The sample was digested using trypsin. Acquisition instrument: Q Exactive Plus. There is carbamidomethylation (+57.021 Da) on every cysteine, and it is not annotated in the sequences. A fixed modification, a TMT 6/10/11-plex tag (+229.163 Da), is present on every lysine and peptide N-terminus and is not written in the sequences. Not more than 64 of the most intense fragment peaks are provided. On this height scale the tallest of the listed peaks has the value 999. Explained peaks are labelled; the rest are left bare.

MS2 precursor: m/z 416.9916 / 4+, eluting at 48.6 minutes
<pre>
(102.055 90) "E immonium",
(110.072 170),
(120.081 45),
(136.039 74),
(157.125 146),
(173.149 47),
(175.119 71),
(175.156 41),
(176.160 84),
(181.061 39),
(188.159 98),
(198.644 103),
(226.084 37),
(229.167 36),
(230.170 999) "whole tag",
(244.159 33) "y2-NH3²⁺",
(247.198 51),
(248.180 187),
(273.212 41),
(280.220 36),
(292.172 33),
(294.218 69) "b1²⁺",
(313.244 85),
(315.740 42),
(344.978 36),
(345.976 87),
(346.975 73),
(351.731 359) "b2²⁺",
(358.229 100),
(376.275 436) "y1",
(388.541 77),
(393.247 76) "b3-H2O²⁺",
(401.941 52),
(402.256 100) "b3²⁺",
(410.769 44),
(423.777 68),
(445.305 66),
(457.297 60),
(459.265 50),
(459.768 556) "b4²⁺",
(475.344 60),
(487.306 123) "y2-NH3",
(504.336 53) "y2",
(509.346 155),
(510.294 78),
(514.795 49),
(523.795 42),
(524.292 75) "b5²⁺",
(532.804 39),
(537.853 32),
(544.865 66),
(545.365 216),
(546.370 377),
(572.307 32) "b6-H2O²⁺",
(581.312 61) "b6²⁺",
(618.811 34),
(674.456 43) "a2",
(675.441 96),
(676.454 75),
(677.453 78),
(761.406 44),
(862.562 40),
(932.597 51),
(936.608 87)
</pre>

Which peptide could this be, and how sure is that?
KDTDENQK
Confidence in the match: almost certain, 99%

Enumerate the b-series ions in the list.
b1, b2, b3, b4, b5 and b6.